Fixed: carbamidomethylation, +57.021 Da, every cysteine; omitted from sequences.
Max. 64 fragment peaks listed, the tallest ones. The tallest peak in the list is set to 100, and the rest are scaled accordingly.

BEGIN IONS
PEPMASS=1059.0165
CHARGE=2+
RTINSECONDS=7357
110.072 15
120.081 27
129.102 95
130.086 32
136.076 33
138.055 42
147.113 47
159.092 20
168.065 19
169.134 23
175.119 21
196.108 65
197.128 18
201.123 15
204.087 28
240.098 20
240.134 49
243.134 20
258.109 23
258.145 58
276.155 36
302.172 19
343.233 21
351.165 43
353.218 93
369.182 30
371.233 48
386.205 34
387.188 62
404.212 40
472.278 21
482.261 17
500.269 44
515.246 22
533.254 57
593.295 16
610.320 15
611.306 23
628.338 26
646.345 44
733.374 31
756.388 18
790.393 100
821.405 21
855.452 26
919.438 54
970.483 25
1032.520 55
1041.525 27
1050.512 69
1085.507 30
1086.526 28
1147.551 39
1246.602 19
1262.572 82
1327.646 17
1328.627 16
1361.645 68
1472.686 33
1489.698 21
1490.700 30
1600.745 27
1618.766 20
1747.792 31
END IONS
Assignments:
mz,ion
147.113,y1
276.155,y2
404.212,y3
533.254,y4
646.345,y5
733.374,y6
790.393,y7
919.438,y8
1032.520,y9
1147.551,y10
1262.572,y11
1361.645,y12
1489.698,y13
258.145,b2
371.233,b3
500.269,b4
628.338,b5
756.388,b6
855.452,b7
970.483,b8
1085.507,b9
1327.646,b11
129.102,y1-H2O
130.086,y1-NH3
386.205,y3-H2O
387.188,y3-NH3
515.246,y4-H2O
1472.686,y13-NH3
1600.745,y14-NH3
240.134,b2-H2O
353.218,b3-H2O
482.261,b4-H2O
610.320,b5-H2O
611.306,b5-NH3
343.233,a3
472.278,a4
1050.512,parent-NH3²⁺
201.123,internal SL
240.098,internal EQ-H2O
243.134,internal LE
258.109,internal EQ
1490.700,y13 iso1
Peptide: [+27.9949]-TKLEQQVDDLEGSLEQEK [0.90]
Chemical formula: C88H145N23O37
Intensity explained: 74%
Cleavages seen: 16 of 17
Observed mass: 2116.018 Da

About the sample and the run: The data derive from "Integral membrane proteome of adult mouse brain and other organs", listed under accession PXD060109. The sample comes from Mus musculus. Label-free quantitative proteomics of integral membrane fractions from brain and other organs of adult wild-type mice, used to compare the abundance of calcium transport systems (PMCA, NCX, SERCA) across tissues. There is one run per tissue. Conditions of this sample: genotype: wild type; material: skeletal muscle; extract: integral membrane fraction (carbonate-extracted); time: adult. The enzyme used for digestion was trypsin.